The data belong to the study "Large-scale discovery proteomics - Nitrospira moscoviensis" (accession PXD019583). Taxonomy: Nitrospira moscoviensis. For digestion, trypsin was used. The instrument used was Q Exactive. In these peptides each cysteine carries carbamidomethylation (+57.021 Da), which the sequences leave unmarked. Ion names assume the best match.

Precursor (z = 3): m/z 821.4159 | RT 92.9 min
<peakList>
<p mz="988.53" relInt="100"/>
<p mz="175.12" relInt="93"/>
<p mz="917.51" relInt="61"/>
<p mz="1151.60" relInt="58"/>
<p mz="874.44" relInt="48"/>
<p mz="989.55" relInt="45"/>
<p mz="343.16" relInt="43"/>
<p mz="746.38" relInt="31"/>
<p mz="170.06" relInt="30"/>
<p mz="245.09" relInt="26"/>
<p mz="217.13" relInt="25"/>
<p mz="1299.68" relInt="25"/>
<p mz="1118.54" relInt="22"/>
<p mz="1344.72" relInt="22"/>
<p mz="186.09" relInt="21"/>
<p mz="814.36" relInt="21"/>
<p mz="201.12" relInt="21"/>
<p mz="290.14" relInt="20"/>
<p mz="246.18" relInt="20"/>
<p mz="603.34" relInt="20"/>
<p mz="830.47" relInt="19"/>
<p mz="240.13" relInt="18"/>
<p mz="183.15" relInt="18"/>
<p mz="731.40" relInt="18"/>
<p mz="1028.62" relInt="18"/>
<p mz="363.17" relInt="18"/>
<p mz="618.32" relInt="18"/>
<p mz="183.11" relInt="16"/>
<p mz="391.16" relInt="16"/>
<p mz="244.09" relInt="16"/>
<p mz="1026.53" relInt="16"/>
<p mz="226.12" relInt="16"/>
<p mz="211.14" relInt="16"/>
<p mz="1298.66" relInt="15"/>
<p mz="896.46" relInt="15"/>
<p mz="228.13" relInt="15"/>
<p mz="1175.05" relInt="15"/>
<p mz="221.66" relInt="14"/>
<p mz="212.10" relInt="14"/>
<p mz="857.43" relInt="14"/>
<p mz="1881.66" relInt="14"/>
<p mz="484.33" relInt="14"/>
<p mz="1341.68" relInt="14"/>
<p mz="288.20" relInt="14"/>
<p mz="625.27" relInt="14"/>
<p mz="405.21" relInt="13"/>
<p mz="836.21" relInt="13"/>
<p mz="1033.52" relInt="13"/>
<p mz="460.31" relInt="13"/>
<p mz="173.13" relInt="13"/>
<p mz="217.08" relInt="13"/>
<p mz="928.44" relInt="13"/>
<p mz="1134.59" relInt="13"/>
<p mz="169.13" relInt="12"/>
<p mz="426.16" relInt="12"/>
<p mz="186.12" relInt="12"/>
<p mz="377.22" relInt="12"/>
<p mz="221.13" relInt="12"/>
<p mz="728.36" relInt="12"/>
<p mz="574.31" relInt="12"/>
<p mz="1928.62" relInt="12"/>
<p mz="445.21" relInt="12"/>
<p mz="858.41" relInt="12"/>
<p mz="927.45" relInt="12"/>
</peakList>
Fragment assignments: 460.31 -> y4+; 1033.52 -> y9+; 1134.59 -> y10+; 1344.72 -> y12+; 201.12 -> b2+; 405.21 -> b4+; 618.32 -> b7+; 746.38 -> b9+; 874.44 -> b10+; 1118.54 -> b12+; 221.66 -> y4-H2O++; 183.11 -> b2-H2O+; 240.13 -> b3-H2O+; 857.43 -> b10-NH3+; 173.13 -> a2+; 186.09 -> int(GGA)
What it could be:
  VTGFVGGGAQPM(ox)PLTSEEVESLLK (90%)
Modified residues: oxidation on M12
Chemical formula: C108H176N26O37S
Error: -6.2 ppm
Intensity explained: 22%
Protein's organism: Nitrospira moscoviensis
Observed mass: 2461.226 Da
Stretches of unproven order: V1-T2, G3-F4, V5-G7, G8-A9, P11-M12, P13-L14, S16-E20, S21-K24
Looks chimeric with: VGADFYASVQSIIDR, 2+, precursor 820.92. Ions: 175.12 -> y1+; 228.13 -> b3+; 290.14 -> y2+; 343.16 -> b4+; 603.34 -> y5+; 731.40 -> y6+; 830.47 -> y7+; 917.51 -> y8+; 988.53 -> y9+; 1151.60 -> y10+